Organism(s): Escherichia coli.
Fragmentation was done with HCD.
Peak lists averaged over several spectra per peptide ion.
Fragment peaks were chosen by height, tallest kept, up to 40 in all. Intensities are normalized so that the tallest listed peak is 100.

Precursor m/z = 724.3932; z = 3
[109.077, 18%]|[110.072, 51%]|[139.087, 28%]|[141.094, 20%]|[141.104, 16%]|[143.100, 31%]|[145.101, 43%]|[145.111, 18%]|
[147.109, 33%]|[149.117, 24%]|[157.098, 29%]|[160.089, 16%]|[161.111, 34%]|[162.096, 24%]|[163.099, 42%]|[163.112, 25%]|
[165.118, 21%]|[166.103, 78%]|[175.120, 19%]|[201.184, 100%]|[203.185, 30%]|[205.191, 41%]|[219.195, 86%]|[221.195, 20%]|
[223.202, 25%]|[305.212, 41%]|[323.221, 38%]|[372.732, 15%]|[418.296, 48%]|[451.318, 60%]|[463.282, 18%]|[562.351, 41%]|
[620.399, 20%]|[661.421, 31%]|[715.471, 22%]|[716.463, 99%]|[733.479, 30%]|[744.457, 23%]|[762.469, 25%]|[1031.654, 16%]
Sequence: (+304.21)-GTVVTISAEGEDEQK(+304.21), probability 0.90
Calculated monoisotopic mass: 2170.1579 Da; Backbone bonds with an ion: 5 of 14; Protein match: Phosphocarrier protein HPr (ptsH, P0AA04); Protein's organism: Escherichia coli; Order not shown by the fragments: G1-T2, I6-Q14
Assignments:
whole tag	305.212
y1	451.318
b2	463.282
b3	562.351
b4	661.421
b5-H2O	744.457
b5	762.469